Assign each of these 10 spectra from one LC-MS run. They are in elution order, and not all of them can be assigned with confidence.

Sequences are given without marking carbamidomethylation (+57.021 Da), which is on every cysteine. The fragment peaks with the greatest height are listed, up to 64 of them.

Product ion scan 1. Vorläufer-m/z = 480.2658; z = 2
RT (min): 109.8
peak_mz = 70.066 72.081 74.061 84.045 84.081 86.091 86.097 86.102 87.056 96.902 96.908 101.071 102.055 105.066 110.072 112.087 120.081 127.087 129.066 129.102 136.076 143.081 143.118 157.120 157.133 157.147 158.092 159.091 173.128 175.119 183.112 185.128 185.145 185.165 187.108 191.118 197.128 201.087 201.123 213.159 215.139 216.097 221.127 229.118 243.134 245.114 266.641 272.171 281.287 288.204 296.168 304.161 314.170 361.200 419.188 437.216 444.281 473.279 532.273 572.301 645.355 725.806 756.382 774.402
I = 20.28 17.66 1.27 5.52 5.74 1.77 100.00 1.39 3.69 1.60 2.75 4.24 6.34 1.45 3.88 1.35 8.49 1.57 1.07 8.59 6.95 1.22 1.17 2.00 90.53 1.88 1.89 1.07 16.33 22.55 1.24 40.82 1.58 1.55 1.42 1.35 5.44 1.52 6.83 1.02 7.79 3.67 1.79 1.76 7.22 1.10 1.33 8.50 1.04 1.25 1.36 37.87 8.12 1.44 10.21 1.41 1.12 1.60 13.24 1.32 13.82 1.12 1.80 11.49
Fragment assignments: 86.097 is imm. L/I; 157.133 is a2; 185.128 is b2; 304.161 is y2; 175.119 is y1; 645.355 is y5; 532.273 is y4; 774.402 is y6; 419.188 is y3; 314.170 is b3; 215.139 is internal-LE-CO; 243.134 is internal-LE; 201.123 is internal-LD-CO; 102.055 is imm. E; 84.045 is imm. E-H2O; 158.092 is y1-NH3; 756.382 is y6-H2O; 229.118 is internal-LD; 112.087 is imm. R-NH3; 266.641 is y4 2+
Interpretation: ALELLDER with an M+1 precursor - 99%

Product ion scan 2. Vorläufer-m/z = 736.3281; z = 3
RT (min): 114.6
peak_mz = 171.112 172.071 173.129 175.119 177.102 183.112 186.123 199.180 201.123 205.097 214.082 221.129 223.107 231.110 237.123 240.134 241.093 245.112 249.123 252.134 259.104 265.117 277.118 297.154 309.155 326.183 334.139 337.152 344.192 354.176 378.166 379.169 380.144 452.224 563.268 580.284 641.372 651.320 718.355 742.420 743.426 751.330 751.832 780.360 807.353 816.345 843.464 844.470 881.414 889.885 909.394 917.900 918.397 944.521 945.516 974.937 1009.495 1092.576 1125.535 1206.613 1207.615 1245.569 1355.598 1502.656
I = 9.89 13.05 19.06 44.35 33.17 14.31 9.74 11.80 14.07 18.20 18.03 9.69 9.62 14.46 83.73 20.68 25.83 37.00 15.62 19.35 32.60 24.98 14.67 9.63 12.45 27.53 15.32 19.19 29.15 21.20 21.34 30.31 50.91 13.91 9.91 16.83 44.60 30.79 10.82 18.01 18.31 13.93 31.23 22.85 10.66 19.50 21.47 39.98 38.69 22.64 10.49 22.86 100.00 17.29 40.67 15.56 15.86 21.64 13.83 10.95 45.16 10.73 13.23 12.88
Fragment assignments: 918.397 is y15 2+ isotope; 175.119 is y1; 881.414 is y7; 259.104 is b4; 751.832 is y12 2+ isotope; 651.320 is y5; 241.093 is b4-H2O; 917.900 is y15 2+; 780.360 is y6; 354.176 is b5-H2O; 580.284 is y4; 1009.495 is y8; 334.139 is internal-GFE; 231.110 is a4; 751.330 is y12 2+; 452.224 is y3; 172.071 is b3
Interpretation: GGGSLGFEFDDDKTEAQYNR with an M+1 precursor - 99%

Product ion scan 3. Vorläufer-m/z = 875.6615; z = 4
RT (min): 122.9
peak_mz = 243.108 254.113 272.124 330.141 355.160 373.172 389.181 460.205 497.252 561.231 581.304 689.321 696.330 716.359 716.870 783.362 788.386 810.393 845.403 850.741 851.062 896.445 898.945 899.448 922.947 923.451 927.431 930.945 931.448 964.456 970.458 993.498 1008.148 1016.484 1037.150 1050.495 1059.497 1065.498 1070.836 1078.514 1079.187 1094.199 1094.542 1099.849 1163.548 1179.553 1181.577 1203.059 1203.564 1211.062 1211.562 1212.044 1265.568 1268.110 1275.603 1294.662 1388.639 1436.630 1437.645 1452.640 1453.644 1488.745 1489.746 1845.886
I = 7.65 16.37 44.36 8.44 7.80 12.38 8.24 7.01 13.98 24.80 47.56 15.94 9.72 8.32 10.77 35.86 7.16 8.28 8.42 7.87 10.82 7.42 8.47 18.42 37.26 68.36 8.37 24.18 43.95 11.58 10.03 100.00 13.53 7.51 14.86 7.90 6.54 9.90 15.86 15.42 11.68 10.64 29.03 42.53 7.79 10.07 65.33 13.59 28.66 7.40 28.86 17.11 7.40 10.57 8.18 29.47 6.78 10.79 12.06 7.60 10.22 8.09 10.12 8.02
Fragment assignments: 993.498 is y9; 1181.577 is y11; 581.304 is y5; 272.124 is b3-H2O; 931.448 is y17 2+ isotope; 783.362 is y7; 1294.662 is y12; 1094.542 is y10; 1211.562 is y22 2+ isotope; 561.231 is internal-PYQGD; 930.945 is y17 2+; 899.448 is y17-CH4SO 2+ isotope; 1078.514 is b10; 497.252 is y9 2+; 373.172 is b4-H2O; 1489.746 is y14 isotope; 696.330 is y6; 898.945 is y17-CH4SO 2+; 330.141 is internal-SNQ; 716.359 is y13 2+; 389.181 is internal-PYQ; 1488.745 is y14; 243.108 is internal-NQ; 896.445 is y8; 1211.062 is y22 2+; 460.205 is b5-H2O
Interpretation: TTSTSNQMVKPYQGDPQM[Oxidation]GHLSTPISDSAFTR with an M+1 precursor - 80%; else something unlisted - 20%

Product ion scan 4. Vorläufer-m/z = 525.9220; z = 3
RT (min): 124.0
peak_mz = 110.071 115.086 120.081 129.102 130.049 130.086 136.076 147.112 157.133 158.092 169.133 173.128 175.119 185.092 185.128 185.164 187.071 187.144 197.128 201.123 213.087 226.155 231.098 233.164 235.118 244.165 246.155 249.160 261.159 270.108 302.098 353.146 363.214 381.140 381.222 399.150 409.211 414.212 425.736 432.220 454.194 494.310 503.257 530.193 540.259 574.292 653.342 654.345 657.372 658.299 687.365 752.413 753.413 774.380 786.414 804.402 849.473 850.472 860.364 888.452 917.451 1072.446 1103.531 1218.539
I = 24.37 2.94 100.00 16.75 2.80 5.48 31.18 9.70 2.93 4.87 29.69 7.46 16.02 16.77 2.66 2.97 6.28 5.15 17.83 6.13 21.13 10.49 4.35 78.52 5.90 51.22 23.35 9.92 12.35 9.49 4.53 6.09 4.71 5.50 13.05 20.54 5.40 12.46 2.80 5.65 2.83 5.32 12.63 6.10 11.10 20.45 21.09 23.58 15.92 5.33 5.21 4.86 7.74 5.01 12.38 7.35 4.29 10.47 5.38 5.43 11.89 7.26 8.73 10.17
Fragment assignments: 120.081 is imm. F; 233.164 is a2; 244.165 is y2; 136.076 is imm. Y; 110.071 is imm. H; 213.087 is internal-PN[Deamidated]; 399.150 is internal-PN[Deamidated]GE; 185.092 is internal-PN[Deamidated]-CO; 129.102 is y1-H2O; 657.372 is y5; 381.222 is y3; 414.212 is internal-YLH; 786.414 is y6; 261.159 is b2; 917.451 is y7; 226.155 is y2-H2O; 1218.539 is y10; 147.112 is y1; 270.108 is internal-PN[Deamidated]G; 1103.531 is y9; 187.071 is internal-GE; 530.193 is internal-PN[Deamidated]GEM; 235.118 is internal-HP; 130.086 is y1-NH3; 658.299 is y11 2+; 494.310 is y4; 363.214 is y3-H2O; 302.098 is internal-N[Deamidated]GE
Interpretation: IFPN[Deamidated]GEMEYLHPK - 98%

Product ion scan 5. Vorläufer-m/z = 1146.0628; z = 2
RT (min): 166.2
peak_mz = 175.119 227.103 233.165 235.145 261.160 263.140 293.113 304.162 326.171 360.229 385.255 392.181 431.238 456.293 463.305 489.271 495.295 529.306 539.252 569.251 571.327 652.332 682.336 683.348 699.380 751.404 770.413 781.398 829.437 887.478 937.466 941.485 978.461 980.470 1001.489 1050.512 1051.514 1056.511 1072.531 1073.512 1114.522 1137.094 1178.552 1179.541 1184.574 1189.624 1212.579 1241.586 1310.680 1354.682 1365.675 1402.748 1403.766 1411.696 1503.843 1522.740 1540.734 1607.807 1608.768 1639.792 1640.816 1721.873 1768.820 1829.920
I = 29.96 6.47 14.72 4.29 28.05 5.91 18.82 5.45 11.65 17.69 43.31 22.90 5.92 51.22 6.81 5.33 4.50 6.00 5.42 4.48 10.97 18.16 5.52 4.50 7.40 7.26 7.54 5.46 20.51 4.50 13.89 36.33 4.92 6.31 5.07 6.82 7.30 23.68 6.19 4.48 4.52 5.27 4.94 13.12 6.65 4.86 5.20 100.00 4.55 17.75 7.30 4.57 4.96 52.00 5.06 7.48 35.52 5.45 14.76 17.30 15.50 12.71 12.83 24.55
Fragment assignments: no ion series assigned
Interpretation: unassigned

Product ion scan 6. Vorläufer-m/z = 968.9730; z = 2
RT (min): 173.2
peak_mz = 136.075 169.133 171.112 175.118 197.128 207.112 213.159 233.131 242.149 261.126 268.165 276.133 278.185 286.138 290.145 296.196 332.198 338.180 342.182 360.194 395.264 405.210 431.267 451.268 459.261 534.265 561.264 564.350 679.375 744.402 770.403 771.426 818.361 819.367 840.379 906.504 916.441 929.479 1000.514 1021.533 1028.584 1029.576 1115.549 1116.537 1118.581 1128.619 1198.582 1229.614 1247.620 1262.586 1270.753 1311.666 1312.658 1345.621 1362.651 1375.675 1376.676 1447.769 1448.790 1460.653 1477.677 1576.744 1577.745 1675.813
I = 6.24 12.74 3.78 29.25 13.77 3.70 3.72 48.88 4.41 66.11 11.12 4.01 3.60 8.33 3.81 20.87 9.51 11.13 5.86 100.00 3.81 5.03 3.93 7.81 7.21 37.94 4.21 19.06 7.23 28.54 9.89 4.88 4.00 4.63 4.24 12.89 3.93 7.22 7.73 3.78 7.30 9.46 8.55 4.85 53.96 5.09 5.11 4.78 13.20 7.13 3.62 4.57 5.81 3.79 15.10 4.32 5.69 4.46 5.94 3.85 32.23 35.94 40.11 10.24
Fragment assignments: 360.194 is b3; 261.126 is b2; 1118.581 is y9; 233.131 is a2; 1577.745 is y13 isotope; 1576.744 is y13; 1477.677 is y12; 175.118 is y1; 296.196 is b3-CH4SO; 564.350 is y4; 1362.651 is y11; 197.128 is b2-CH4SO; 1247.620 is y10; 906.504 is y7; 338.180 is y2; 1675.813 is y14; 332.198 is a3; 451.268 is y3; 679.375 is y5; 459.261 is b4; 136.075 is imm. Y; 342.182 is b3-H2O; 1229.614 is y10-H2O; 819.367 is b7 isotope; 818.361 is b7; 431.267 is a4; 1460.653 is y12-NH3; 395.264 is b4-CH4SO; 1345.621 is y11-NH3; 1021.533 is y8; 213.159 is internal-LV
Interpretation: M[Oxidation]LVVDDEPDNLDLLYR with an M+1 precursor - 99%

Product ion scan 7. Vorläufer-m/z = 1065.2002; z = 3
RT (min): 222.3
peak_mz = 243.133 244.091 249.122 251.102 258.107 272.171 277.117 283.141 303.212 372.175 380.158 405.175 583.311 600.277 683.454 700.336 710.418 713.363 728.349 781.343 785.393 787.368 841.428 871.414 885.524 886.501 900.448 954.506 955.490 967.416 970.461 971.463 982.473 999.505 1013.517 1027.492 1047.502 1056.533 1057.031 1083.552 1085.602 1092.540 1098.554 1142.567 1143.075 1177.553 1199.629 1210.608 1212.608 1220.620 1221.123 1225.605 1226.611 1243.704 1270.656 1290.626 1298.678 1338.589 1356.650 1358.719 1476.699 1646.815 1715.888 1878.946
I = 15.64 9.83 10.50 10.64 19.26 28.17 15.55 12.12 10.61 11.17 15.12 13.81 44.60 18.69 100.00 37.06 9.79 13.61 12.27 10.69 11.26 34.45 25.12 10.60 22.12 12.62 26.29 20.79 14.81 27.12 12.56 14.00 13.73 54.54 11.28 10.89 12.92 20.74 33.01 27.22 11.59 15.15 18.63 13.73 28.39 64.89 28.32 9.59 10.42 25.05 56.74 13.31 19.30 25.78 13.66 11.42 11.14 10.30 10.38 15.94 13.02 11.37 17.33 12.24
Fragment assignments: no ion series assigned
Interpretation: unassigned

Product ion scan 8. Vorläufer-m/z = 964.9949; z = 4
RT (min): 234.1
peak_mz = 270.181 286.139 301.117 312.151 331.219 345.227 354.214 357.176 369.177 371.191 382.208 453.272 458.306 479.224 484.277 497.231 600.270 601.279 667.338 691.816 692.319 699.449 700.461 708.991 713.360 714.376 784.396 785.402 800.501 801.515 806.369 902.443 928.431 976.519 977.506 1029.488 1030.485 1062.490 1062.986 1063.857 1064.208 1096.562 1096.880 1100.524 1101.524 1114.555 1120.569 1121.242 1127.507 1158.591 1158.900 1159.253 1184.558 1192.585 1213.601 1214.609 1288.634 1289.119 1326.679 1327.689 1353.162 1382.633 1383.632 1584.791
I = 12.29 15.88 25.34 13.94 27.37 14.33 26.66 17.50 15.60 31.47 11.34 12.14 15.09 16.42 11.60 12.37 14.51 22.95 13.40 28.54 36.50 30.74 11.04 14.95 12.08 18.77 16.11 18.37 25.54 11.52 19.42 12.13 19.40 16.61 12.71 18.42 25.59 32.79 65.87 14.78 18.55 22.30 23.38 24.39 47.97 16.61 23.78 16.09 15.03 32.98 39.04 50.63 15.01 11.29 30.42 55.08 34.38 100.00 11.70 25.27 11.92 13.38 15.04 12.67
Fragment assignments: 1289.119 is y23 2+; 1062.986 is y19 2+; 692.319 is y12 2+; 1158.591 is y31 3+; 331.219 is y2; 354.214 is a5; 1096.562 is y29 3+; 806.369 is y14 2+; 928.431 is y16 2+; 479.224 is b6-H2O; 286.139 is internal-VDA; 369.177 is internal-GPVD; 1383.632 is y12; 1127.507 is y20 2+; 708.991 is y19 3+; 667.338 is b8; 497.231 is b6; 453.272 is internal-PLLE; 902.443 is y24 3+; 1353.162 is y24 2+; 484.277 is internal-IEQL; 382.208 is b5
Interpretation: AGGPVDAVIEQLKPLLEPGDMIIDGGN[Deamidated]SLYEDTDRR with an M+2 precursor - 90%

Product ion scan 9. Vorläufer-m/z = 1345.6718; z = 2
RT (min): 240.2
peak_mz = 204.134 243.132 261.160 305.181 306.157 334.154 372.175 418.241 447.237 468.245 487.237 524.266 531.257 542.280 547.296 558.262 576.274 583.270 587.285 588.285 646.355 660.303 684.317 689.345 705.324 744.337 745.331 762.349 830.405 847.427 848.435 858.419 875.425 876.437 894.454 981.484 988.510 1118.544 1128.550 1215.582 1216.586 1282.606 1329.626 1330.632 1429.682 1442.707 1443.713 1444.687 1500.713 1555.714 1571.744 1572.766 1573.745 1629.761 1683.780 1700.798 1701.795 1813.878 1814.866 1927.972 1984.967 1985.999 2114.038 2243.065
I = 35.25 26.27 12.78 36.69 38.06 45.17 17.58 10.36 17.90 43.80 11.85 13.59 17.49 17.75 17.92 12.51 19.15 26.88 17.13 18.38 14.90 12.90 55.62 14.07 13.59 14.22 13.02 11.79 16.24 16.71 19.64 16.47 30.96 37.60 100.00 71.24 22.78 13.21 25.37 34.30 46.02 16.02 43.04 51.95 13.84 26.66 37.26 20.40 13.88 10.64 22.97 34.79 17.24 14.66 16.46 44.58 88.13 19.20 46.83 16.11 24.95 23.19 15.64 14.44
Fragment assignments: 894.454 is y8; 1701.795 is y15 isotope; 981.484 is y9; 684.317 is y6; 1330.632 is y12 isotope; 1814.866 is y16 isotope; 1216.586 is y11 isotope; 334.154 is b2; 1700.798 is y15; 468.245 is y4; 1329.626 is y12; 306.157 is a2; 876.437 is y8-H2O; 1443.713 is y13 isotope; 305.181 is y3; 204.134 is y2; 1215.582 is y11; 875.425 is b7; 583.270 is y5; 1442.707 is y13; 243.132 is internal-LE; 1128.550 is y10; 1571.744 is y14; 988.510 is b8; 848.435 is a7 isotope; 1813.878 is y16; 576.274 is b4; 447.237 is b3; 372.175 is internal-LEE; 847.427 is a7; 1683.780 is y15-NH3; 744.337 is b6-H2O; 705.324 is b5; 261.160 is internal-FL; 762.349 is b6
Interpretation: WFLEEGLIEELNSFSPITDYTGK with an M+2 precursor - 85%; else something unlisted - 15%

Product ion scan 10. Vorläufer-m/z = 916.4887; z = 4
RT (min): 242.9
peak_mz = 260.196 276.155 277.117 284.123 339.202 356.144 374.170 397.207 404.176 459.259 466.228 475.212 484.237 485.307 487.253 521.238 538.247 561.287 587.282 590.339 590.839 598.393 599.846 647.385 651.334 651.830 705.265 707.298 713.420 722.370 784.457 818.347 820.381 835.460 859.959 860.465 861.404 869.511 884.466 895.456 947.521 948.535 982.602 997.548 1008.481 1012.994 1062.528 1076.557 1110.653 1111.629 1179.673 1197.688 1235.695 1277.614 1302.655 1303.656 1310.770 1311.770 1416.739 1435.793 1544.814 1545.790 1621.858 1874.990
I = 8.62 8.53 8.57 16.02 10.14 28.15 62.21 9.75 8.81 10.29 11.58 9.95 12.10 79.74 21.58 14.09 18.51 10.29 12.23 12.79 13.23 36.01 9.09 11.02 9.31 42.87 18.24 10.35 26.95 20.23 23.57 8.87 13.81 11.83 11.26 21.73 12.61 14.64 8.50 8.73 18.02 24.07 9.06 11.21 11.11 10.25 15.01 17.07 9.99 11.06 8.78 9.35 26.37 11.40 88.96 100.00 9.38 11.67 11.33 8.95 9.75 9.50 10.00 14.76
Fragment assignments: 1303.656 is y11 isotope; 1302.655 is y11; 485.307 is y4; 374.170 is internal-EFP; 651.830 is y11 2+; 598.393 is y5; 356.144 is internal-PEE; 713.420 is y6; 784.457 is y7; 487.253 is internal-PFEI; 947.521 is y8; 1076.557 is y9; 869.511 is b8; 521.238 is internal-EFPF; 590.839 is b11-NH3 2+; 590.339 is b11-H2O 2+; 1311.770 is b12 isotope; 339.202 is internal-LPQ; 1110.653 is b10; 397.207 is internal-ADLP; 1310.770 is b12; 1197.688 is b11; 982.602 is b9; 1179.673 is b11-H2O; 260.196 is y2
Interpretation: KILNTLGELQSLMVGEFPFEIPEEYADLPQLK with an M+1 precursor - 90%

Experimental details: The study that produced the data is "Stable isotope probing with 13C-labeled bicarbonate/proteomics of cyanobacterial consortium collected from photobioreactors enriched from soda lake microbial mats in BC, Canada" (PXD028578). Conditions of this sample: organism: cyanobacterial consortium (Candidatus Phormidium alkaliphilum with heterotrophic bacteria); material: cell pellet; treatment: 13C-bicarbonate (2% 13C); setting: stirred photobioreactor, 16:8 h light:dark. Digestion was done with trypsin. Data were collected with HCD fragmentation on Q Exactive.